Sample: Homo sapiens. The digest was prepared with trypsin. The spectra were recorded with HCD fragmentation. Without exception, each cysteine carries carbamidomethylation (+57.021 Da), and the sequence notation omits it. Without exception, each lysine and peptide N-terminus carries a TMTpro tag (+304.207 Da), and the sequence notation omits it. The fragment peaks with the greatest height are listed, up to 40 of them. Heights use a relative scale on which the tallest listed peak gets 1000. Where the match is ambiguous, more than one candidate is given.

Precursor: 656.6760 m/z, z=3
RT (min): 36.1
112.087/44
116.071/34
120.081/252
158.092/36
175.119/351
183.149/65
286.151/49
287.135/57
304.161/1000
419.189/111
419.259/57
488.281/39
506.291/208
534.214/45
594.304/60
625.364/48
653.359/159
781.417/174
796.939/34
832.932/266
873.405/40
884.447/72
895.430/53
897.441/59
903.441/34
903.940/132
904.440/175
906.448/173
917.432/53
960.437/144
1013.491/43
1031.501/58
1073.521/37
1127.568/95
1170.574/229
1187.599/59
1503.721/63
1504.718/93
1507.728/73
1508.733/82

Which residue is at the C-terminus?
Arginine, symbol R.

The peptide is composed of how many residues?
Number of residues: 14.

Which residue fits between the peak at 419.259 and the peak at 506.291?
Observed 87.032, residue mass 87.032, matched to serine (S).

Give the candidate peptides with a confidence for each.
NSFQPISSLRDDER
Reliability: confident, 99%

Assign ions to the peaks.
y2 304.161; y1 175.119; b12(2+) 832.932; immonium F 120.081; y10-17 1170.574; b2 506.291; b4 781.417; b3 653.359; y8-17 960.437; y3 419.189; y10(2+) 594.304; y10 1187.599; b1 419.259; y2-17 287.135; y2-18 286.151; a3 625.364; y4 534.214; immonium R-17 112.087; y7-17 873.405; b2-18 488.281; y9-17 1073.521; y1-17 158.092